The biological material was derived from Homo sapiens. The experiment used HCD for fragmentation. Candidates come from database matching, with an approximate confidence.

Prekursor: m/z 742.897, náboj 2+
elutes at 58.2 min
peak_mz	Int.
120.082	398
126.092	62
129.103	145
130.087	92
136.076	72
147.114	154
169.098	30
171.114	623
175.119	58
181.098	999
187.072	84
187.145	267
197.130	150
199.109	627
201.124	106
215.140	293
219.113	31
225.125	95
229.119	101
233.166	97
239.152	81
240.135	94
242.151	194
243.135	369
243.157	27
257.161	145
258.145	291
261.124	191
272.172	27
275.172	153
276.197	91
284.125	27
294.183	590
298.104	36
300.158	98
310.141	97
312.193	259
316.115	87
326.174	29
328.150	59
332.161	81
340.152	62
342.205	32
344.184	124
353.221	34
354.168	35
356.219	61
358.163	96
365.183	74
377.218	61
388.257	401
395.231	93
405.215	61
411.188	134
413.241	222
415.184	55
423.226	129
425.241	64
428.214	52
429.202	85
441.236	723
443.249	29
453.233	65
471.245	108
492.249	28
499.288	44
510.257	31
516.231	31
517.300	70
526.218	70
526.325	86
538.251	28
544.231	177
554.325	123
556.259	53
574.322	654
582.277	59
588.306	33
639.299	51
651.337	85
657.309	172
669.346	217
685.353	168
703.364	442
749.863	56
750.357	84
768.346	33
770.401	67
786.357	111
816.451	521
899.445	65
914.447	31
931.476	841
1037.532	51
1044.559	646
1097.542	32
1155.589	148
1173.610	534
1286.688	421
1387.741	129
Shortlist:
#1 PTLEIDIEGELQK (99%)
Monoisotopic mass: 1483.7770 Da | Share of listed intensity explained: 80% | Protein match: Adenylosuccinate synthetase isozyme 2 (ADSS2, P30520) | Location: 207-219 | Observed mass: 1483.779 Da
Ion assignments: 129.103 = y1-H2O, 130.087 = y1-NH3, 147.114 = y1, 171.114 = a2, 181.098 = b2-H2O, 187.072 = internal-EG, 187.145 = internal-TL-CO, 197.130 = internal-TL-H2O, 199.109 = b2, 201.124 = internal-ID-CO, 215.140 = internal-TL, 225.125 = internal-LE-H2O, 229.119 = internal-ID, 242.151 = internal-LQ, 243.135 = internal-LE, 257.161 = y2-H2O, 258.145 = y2-NH3, 275.172 = y2, 294.183 = b3-H2O, 298.104 = internal-EGE-H2O, 300.158 = internal-IEG, 312.193 = b3, 316.115 = internal-EGE, 326.174 = internal-TLE-H2O, 340.152 = internal-EID-H2O, 342.205 = internal-IDI, 344.184 = internal-TLE, 356.219 = internal-LEI, 358.163 = internal-EID, 388.257 = y3, 413.241 = a4, 415.184 = internal-DIEG, 423.226 = b4-H2O, 428.214 = internal-GELQ, 429.202 = internal-IEGE, 441.236 = b4, 471.245 = internal-LEID, 499.288 = y4-H2O, 517.300 = y4, 526.325 = a5, 554.325 = b5, 574.322 = y5, 651.337 = b6-H2O, 669.346 = b6, 685.353 = y6-H2O, 703.364 = y6, 816.451 = y7, 914.447 = y8-NH3, 931.476 = y8, 1044.559 = y9, 1097.542 = b10, 1155.589 = y10-H2O, 1173.610 = y10, 1286.688 = y11, 1387.741 = y12